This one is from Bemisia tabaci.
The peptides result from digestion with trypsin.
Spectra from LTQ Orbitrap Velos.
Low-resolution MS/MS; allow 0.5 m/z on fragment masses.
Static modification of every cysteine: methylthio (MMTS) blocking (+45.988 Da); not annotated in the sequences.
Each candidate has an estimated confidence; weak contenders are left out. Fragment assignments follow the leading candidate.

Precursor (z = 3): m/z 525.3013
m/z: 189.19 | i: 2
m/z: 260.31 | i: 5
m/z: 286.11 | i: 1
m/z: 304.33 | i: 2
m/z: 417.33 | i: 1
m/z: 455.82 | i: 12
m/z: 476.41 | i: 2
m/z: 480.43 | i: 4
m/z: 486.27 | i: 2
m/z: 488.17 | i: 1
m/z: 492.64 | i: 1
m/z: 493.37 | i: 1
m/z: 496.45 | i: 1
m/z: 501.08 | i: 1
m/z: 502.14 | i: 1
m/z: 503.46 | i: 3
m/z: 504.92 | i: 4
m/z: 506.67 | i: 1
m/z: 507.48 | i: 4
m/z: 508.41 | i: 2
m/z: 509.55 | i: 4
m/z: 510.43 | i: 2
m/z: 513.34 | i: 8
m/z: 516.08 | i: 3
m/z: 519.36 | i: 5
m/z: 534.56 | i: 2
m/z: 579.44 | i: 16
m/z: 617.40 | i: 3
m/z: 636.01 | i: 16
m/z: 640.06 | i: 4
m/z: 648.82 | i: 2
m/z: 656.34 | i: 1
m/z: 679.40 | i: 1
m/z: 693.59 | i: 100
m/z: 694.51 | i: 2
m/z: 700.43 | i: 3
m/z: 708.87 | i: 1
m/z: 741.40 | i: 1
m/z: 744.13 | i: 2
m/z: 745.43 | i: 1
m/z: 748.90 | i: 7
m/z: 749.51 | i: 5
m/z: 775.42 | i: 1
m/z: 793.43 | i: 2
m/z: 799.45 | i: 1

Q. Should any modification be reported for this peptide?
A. The answer is no.

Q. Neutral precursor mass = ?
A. Neutral mass = 3 × (m/z − 1.00728) = 1572.882 Da.

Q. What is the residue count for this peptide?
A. 14 residues.

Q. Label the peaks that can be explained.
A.
- 260.31: y2
- 617.40: y5
- 480.43: y8²⁺
- 579.44: y10²⁺
- 636.01: y11²⁺
- 693.59: y12²⁺
- 744.13: y13²⁺
- 189.19: b2

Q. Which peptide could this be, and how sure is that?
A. STDLVVTIKPMEIK
Reliability: 99%

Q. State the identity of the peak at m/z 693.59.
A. m/z 693.59 represents y12²⁺, namely the last 12 residues (DLVVTIKPMEIK), charge 2+.

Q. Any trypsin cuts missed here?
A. The peptide contains none.